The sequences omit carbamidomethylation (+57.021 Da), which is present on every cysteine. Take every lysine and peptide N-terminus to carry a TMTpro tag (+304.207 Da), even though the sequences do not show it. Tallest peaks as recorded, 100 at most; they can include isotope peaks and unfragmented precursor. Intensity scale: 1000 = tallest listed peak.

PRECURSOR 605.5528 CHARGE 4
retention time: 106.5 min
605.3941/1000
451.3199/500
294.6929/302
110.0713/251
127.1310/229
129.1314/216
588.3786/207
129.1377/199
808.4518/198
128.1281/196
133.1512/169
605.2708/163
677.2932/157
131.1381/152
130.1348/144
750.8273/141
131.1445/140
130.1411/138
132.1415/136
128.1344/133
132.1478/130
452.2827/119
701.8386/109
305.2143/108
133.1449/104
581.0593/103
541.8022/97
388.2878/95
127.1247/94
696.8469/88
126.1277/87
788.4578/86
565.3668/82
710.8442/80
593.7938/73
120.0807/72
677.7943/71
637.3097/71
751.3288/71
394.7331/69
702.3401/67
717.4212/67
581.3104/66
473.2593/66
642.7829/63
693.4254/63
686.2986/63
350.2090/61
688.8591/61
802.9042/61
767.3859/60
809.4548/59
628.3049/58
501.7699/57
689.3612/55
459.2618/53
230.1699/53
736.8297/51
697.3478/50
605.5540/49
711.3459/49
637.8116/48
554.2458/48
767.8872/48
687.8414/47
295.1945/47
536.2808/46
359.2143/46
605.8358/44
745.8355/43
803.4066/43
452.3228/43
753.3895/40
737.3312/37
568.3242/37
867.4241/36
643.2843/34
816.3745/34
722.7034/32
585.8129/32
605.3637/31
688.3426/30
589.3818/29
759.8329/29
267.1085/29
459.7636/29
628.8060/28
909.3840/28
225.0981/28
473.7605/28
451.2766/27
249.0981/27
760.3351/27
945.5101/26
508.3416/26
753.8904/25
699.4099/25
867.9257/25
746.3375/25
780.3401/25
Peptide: FLQDHGS(+79.97)DSFLAEHK, 0.99
Modified residues: phosphorylation on S7
Elemental formula: C93[13C]14H162N23[15N]4O34P
Monoisotopic mass: 2418.1866 Da
Mass error: -1.9 ppm
Backbone bonds with an ion: 13 of 14
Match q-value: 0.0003
Order not fixed by the main ion series: S7-D8
Peak annotations: 451.3199 y1+, 588.3786 y2+, 294.6929 y2++, 717.4212 y3+, 359.2143 y3++, 788.4578 y4+, 394.7331 y4++, 451.2766 y5++, 350.2090 y6+++, 568.3242 y7++, 452.2827 b1+, 565.3668 b2+, 693.4254 b3+, 808.4518 b4+, 945.5101 b5+, 473.2593 b5++, 501.7699 b6++, 642.7829 b8++, 686.2986 b9++, 759.8329 b10++, 816.3745 b11++, 699.4099 y3-H2O+, 688.8591 y10-H3PO4++, 536.2808 b7-H3PO4++, 593.7938 b8-H3PO4++, 637.3097 b9-H3PO4++, 677.2932 b9-H2O++, 710.8442 b10-H3PO4++, 750.8273 b10-H2O++, 767.3859 b11-H3PO4++, 802.9042 b12-H3PO4++, 867.4241 b13-H3PO4++, 581.0593 p-H3PO4++++, 605.5540 p++++, 249.0981 internal EH-H2O, 267.1085 internal EH, 110.0713 immonium H, 120.0807 immonium F, 305.2143 whole tag, 126.1277 tag reporter, 127.1247 tag reporter, 127.1310 tag reporter, 128.1281 tag reporter, 128.1344 tag reporter, 129.1314 tag reporter, 129.1377 tag reporter, 130.1348 tag reporter, 130.1411 tag reporter, 131.1381 tag reporter, 131.1445 tag reporter, 132.1415 tag reporter, 132.1478 tag reporter, 133.1449 tag reporter, 133.1512 tag reporter, 295.1945 y2++ M+1, 452.3228 y1+ M+1, 473.7605 b5++ M+1, 581.3104 p-H3PO4++++ M+1, 589.3818 y2+ M+1, 637.8116 b9-H3PO4++ M+1, 643.2843 b8++ M+1, 677.7943 b9-H2O++ M+1, 689.3612 y10-H3PO4++ M+1, 711.3459 b10-H3PO4++ M+1, 751.3288 b10-H2O++ M+1, 760.3351 b10++ M+1, 767.8872 b11-H3PO4++ M+1, 803.4066 b12-H3PO4++ M+1, 809.4548 b4+ M+1, 867.9257 b13-H3PO4++ M+1

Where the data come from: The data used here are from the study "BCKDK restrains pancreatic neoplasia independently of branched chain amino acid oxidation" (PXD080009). Source organism: Mus musculus. Recorded for this sample: material: pancreas tissue; extract: phosphopeptide enrichment (Fe-NTA). Proteins were cut into peptides with trypsin. The fragmentation method was HCD, and the measurements were made on Orbitrap Fusion Lumos.